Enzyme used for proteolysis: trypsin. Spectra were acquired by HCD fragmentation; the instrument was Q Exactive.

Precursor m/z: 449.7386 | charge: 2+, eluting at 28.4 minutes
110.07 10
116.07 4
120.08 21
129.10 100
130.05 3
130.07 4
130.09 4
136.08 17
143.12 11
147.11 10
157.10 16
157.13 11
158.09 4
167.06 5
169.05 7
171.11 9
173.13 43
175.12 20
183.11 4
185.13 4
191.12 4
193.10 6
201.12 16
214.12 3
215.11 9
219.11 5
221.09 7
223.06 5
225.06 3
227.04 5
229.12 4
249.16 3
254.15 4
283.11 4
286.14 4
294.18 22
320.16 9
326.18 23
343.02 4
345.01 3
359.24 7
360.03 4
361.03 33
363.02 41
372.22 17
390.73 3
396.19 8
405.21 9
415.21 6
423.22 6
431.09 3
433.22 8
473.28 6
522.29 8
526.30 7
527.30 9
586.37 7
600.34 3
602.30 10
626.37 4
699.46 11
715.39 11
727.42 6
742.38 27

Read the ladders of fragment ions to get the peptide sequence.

The 2+ precursor ion, m/z 449.7386, has neutral mass 897.463 Da.

We read the y series from the C-terminus, starting from water plus a proton (19.018):
y1 147.11: +128.09 = K
y2 294.18: +147.07 = F
y3 423.22: +129.04 = E
y4 522.29: +99.07 = V
y6 742.38: +220.09 = a gap that fits G + Y (order open)
Gap between the last y ion and the whole peptide (MH+): 156.09 = a gap that fits R, or G + V (order open)

The b series goes from the N-terminus, and its starting value is a proton (1.007):
b 157.10: +156.09 = a gap that fits R, or G + V (order open)
b 214.12: +57.02 = G

Between the cleavages of b 214.12 and y 522.29, by the precursor mass: 163.07 = Y

So far the sequence reads <gap 156.09>GYVEFK, with masses in place of the unread parts.

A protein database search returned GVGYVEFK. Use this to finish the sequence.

Gap 156.09 -> GV (156.090)
Peptide mass: 897.460 Da (calculated).

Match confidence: firm
Marked peaks: 147.11 is y1, 294.18 is y2, 423.22 is y3, 522.29 is y4, 742.38 is y6, 157.10 is b2, 214.12 is b3, 130.09 is y1-NH3, 405.21 is y3-H2O, 129.10 is a2, 320.16 is VGY internal, 120.08 is immonium F, 136.08 is immonium Y